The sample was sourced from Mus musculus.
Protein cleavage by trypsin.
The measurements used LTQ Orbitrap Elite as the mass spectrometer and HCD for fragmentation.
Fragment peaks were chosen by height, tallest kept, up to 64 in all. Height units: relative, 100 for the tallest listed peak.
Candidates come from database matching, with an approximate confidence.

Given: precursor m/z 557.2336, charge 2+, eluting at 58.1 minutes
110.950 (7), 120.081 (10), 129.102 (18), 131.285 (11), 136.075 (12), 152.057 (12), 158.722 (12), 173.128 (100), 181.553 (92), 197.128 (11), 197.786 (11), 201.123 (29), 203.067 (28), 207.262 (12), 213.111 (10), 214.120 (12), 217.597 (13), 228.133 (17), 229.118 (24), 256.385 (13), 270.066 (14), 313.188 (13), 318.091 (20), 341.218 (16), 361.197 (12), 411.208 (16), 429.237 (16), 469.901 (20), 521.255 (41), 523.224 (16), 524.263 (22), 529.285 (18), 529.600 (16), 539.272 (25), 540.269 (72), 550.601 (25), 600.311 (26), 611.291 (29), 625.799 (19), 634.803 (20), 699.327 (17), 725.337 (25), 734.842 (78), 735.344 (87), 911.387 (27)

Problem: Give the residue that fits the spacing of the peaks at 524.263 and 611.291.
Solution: Spacing 87.028 -> serine (S), residue mass 87.032.

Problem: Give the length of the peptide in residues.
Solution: Length: 9 residues.

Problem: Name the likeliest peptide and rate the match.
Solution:
1. SDDANSYWR (confident, 99%)

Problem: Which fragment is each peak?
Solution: 611.291 (y4), 203.067 (b2), 911.387 (y7), 725.337 (y5), 524.263 (y3), 318.091 (b3), 361.197 (y2), 136.075 (Imm-Y)

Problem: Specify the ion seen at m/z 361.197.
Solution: The peak at m/z 361.197 belongs to y2, i.e. the last 2 residues (WR), charge 1+.

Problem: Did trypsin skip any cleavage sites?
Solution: None.

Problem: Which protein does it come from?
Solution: Stromal cell-derived factor 2-like protein 1 (Sdf2l1, Q9ESP1), residues 75 to 83.

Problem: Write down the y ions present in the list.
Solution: y2, y3, y4, y5 and y7.